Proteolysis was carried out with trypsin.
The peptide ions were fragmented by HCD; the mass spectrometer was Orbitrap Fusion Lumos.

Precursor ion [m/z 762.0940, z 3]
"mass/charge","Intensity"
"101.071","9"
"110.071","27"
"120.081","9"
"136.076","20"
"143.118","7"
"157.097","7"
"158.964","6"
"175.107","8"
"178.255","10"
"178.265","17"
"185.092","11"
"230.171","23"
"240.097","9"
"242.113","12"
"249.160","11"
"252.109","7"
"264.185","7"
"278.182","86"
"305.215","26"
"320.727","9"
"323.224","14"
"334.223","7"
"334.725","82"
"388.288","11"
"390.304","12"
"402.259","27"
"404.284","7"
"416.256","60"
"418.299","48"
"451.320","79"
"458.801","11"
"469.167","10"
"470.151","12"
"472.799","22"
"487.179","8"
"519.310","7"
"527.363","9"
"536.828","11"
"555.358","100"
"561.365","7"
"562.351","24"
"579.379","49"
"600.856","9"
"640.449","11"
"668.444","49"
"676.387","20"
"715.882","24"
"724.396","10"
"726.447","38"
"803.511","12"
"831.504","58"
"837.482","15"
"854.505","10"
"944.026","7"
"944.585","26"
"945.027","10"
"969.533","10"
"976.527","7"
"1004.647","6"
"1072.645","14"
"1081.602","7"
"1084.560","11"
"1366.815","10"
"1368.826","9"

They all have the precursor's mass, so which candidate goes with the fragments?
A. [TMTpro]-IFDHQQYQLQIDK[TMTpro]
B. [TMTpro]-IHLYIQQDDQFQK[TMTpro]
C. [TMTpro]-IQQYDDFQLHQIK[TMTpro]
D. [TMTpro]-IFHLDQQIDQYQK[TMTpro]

[TMTpro]-IHLYIQQDDQFQK[TMTpro], choice B.

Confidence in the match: high, 99%
Fragment annotation: y1 +K[TMTpro] (451.32) | y2 +Q (579.38) | y3 +F (726.45) | y4 +Q (854.51) | y5 +D (969.53) | y6 +D (1084.56) | b1 +[TMTpro]-I (418.30) | b2 +H (555.36) | b2^2+ (278.18) | b3 +L (668.44) | b3^2+ (334.73) | b4 +Y (831.50) | b4^2+ (416.26) | b5 +I (944.59) | b5^2+ (472.80) | b6 +Q (1072.65) | b6^2+ (536.83) | b7^2+ +Q (600.86) | b9^2+ +DD (715.88) | y2-H2O (561.37) | y2-NH3 (562.35) | y4-NH3 (837.48) | a1 (390.30) | a2 (527.36) | a3 (640.45) | a4 (803.51) | internal-QQDD (487.18) | imm(Q) (101.07) | imm(H) (110.07) | imm(F) (120.08) | imm(Y) (136.08) | whole tag (305.22)